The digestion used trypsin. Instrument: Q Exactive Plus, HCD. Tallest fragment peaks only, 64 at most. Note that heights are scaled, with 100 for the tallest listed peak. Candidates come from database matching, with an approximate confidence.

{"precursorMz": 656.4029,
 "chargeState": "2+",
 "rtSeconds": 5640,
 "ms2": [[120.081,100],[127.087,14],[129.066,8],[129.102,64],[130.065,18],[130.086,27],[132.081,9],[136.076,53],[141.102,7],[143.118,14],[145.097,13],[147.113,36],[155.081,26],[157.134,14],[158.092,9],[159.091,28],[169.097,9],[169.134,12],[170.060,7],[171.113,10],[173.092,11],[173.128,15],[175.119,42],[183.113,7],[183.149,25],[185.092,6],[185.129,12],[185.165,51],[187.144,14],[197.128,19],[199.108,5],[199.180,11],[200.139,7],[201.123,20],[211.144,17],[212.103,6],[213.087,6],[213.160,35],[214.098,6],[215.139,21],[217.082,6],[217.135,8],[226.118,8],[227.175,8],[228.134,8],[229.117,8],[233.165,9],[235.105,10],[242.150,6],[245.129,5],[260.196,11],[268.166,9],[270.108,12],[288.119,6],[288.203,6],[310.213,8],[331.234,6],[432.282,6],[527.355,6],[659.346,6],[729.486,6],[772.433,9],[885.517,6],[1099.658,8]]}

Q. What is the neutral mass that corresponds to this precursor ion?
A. Take the m/z, subtract 1.00728, multiply what remains by 2, and you get 1310.791 Da.

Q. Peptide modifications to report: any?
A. No.

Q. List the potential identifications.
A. IVLTLLNELQR
Confidence: 98%
Runners-up: -

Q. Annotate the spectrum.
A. 158.092 (y1-NH3); 175.119 (y1); 185.165 (a2); 213.160 (b2); 659.346 (y5); 772.433 (y6); 885.517 (y7); 1099.658 (y9)

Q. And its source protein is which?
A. Probable acetyl-CoA acetyltransferase (phaA, R4YXK8, Candidatus Neomicrothrix), residues 358 to 368.